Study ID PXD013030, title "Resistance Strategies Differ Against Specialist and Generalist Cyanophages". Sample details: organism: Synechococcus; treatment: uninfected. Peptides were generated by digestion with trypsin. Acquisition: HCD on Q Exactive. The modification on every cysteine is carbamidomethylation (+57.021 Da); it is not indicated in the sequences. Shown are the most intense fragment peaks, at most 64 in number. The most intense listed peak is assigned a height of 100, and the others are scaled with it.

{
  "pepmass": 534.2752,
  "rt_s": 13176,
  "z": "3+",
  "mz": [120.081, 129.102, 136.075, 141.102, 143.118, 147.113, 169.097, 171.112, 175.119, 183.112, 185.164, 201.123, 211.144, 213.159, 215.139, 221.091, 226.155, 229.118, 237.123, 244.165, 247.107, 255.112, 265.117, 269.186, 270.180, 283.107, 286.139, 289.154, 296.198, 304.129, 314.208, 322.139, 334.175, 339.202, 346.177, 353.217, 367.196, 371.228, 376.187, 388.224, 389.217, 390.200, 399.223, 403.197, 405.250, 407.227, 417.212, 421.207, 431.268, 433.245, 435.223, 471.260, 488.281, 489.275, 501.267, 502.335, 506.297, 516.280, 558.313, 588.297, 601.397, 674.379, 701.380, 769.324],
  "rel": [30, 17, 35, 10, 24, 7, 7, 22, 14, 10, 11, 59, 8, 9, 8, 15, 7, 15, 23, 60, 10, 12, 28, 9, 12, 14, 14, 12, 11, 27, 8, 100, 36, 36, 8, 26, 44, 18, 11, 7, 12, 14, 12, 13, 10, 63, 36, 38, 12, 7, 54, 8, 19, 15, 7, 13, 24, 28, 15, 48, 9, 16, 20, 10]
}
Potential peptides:
1) DLTAAADELLSAADPK, probability 0.90
Modified residues: none
Formula: C68H113N17O27
Monoisotopic mass: 1599.7992 Da
Matched intensity: 20%
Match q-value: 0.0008
Measured neutral mass: 1599.804 Da
Order not shown by the fragments: D1-L2, T3-L9, A12-D14
Fragment ions: 129.102 y1-H2O, 147.113 y1, 201.123 a2, 226.155 y2-H2O, 229.118 b2, 244.165 y2, 286.139 y6-NH3²⁺, 399.223 y8-NH3²⁺, 501.267 y5, 588.297 y6, 701.380 y7